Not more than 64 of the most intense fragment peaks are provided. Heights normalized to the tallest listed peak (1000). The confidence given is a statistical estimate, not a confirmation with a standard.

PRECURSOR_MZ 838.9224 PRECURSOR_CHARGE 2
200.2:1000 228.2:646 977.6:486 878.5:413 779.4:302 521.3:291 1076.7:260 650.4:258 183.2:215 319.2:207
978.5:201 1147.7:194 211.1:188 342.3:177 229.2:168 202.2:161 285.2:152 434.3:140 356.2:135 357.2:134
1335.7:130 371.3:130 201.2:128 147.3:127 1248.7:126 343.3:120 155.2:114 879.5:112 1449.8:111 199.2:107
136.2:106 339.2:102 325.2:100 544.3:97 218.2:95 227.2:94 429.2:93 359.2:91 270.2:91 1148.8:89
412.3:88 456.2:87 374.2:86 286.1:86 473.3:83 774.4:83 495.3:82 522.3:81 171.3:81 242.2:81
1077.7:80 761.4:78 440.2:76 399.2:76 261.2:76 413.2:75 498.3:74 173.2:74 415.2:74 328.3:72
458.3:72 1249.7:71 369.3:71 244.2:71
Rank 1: NLNSTAVVVEESDTAK - 0.99
Modifications: none; Molecular formula: C69H117N19O29; Calculated monoisotopic mass: 1675.8265 Da; Precursor error: +2.3 ppm; Cleavages seen: 14 of 15; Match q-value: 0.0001; Protein match: Protein FAM98B (LOC726679, A0A7M7G8R5); Species: Apis mellifera; Observed mass: 1675.830 Da; Order not fixed by the main ion series: N1-L2
Assigned peaks: 147.3 is y1, 218.2 is y2, 319.2 is y3, 434.3 is y4, 521.3 is y5, 650.4 is y6, 779.4 is y7, 878.5 is y8, 440.2 is y8(2+), 977.6 is y9, 1076.7 is y10, 1147.7 is y11, 1248.7 is y12, 1335.7 is y13, 1449.8 is y14, 228.2 is b2, 342.3 is b3, 429.2 is b4, 761.4 is y7-H2O, 211.1 is b2-NH3, 325.2 is b3-NH3, 412.3 is b4-NH3, 200.2 is a2, 522.3 is y5 isotope, 879.5 is y8 isotope, 978.5 is y9 isotope, 1077.7 is y10 isotope, 1148.8 is y11 isotope, 1249.7 is y12 isotope

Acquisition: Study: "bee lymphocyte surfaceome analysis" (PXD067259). Species: Apis mellifera. Conditions of this sample: material: hemocytes; extract: cell-surface tryptic shaving peptides. The digest was prepared with trypsin. Instrument: Orbitrap Exploris 240; fragmentation: HCD. Expect fragment mass errors of up to 0.5 m/z.